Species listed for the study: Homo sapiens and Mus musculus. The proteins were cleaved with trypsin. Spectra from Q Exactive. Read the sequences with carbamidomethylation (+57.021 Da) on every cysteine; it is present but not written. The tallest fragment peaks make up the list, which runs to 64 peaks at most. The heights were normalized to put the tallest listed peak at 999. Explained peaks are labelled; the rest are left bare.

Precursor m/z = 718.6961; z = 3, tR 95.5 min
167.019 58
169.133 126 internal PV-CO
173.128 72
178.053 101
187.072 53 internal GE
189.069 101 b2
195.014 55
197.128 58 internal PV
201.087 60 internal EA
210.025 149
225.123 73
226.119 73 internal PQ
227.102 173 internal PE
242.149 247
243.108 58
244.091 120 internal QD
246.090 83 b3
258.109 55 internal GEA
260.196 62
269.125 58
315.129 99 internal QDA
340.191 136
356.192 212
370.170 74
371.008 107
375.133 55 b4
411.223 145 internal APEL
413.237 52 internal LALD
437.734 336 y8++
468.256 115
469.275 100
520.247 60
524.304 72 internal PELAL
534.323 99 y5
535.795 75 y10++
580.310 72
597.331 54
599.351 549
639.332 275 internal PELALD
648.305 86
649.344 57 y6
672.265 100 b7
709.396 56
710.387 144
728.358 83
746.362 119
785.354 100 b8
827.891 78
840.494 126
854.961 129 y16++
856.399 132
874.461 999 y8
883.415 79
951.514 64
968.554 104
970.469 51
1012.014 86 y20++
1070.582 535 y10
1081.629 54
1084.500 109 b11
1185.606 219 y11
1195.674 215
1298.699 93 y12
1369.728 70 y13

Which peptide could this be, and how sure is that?
MGGEAPELALDPVPQDASTKK, probability 99%
Probable co-eluting peptide: LQNLQLQPGNAKL, 2+, precursor 718.91. Ions: b2 242.149, y2 260.196, b3 356.192, b4 469.275, b5 597.331, y6 599.351, y8 840.494, y9 968.554, y10 1081.629, y11 1195.674